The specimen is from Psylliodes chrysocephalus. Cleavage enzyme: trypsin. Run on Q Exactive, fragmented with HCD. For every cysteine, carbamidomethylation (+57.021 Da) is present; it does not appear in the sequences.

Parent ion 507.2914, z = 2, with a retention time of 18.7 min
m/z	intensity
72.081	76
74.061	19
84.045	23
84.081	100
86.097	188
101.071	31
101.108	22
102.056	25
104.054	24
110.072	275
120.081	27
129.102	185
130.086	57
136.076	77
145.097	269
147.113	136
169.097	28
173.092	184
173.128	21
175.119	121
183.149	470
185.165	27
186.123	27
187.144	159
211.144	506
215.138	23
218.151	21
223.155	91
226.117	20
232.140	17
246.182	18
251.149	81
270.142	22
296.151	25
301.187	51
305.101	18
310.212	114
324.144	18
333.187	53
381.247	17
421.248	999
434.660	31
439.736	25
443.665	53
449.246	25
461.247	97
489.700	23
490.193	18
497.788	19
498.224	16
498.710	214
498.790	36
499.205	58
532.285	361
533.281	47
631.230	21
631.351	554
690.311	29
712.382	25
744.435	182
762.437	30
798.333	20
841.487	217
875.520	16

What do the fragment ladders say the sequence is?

The precursor sits at m/z 507.2914 with charge 2+, so the neutral mass is 1012.568 Da.

y series from the C-terminal end, starting value H2O + H+ (19.018):
y1 175.119: +156.101 = R
y2 232.140: +57.021 = G
y3 333.187: +101.047 = T
y4 461.247: +128.060 = Q
y5 532.285: +71.038 = A
y6 631.351: +99.066 = V
y7 744.435: +113.084 = L/I
y8 841.487: +97.052 = P
Between the last y ion and the whole peptide (MH+): 172.09 = possibly A + T (order not shown)

b series, N-terminal residue first, counted from a proton (1.007):
b2 173.092: +172.085 = possibly A + T (order not shown)
b3 270.142: +97.050 = P

So far the sequence reads <172.085>PLVAQTGR, with masses in place of the unread parts. L = Leu or Ile.

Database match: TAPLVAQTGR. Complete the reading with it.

172.085 Da is TA, whose residues add up to 172.085.
Peptide mass: 1012.567 Da (calculated).

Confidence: almost certain, 99%
Fragment matches: [(175.119, "y(1)"), (232.140, "y(2)"), (333.187, "y(3)"), (461.247, "y(4)"), (532.285, "y(5)"), (631.351, "y(6)"), (744.435, "y(7)"), (841.487, "y(8)"), (421.248, "y(8)++"), (173.092, "b(2)"), (270.142, "b(3)"), (74.061, "a(1)"), (145.097, "a(2)"), (169.097, "int. AP"), (183.149, "int. PL-CO"), (211.144, "int. PL"), (310.212, "int. PLV"), (381.247, "int. APLV"), (72.081, "imm(V)"), (84.045, "imm(Q-NH3)"), (86.097, "imm(L/I)"), (101.071, "imm(Q)")]